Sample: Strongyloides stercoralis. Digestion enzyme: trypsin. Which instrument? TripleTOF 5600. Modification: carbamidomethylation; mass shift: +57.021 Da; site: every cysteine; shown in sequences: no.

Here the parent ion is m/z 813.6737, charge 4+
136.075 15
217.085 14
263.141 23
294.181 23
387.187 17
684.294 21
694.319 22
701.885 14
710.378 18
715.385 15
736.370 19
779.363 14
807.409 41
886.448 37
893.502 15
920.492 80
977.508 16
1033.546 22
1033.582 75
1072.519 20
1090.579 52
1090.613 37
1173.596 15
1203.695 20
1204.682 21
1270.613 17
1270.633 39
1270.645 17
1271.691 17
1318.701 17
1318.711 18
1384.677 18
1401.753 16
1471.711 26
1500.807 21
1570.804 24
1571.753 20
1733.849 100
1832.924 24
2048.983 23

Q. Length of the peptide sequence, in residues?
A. A total of 30 residues.

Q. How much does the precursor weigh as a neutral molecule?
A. 3250.666 Da, where the mass equals 4 times (m/z − 1.00728).

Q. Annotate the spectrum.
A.
Y immonium	136.08
int VY	263.14
y2	294.18
int GLDT	387.19
b14++	710.38
y6	715.39
y13++	736.37
b8	807.41
y8	886.45
b9	920.49
b10	1033.58
y9	1072.52
b11	1090.58
y10	1173.60
b12	1203.70
y11	1270.63
b13	1318.70
y12	1384.68
b14-H2O	1401.75
y13	1471.71
b15-H2O	1500.81
y14	1570.80
y15	1733.85
y16	1832.92
y18	2048.98

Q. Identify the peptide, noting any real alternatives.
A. IGAEALHDLIGLDTVYVSNPTWGNHNAVFK
Posterior probability: 0.99
Other candidates: none

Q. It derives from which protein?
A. Aspartate aminotransferase (A0A0K0DUD0), residues 120 to 149 (shared; other genes: 1).

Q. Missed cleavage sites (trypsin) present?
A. None.

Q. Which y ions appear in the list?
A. y2, y6, y8, y9, y10, y11, y12, y13, y14, y15, y16 and y18.

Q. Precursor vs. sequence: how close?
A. The expected m/z is 813.6676, making the error +7.6 ppm.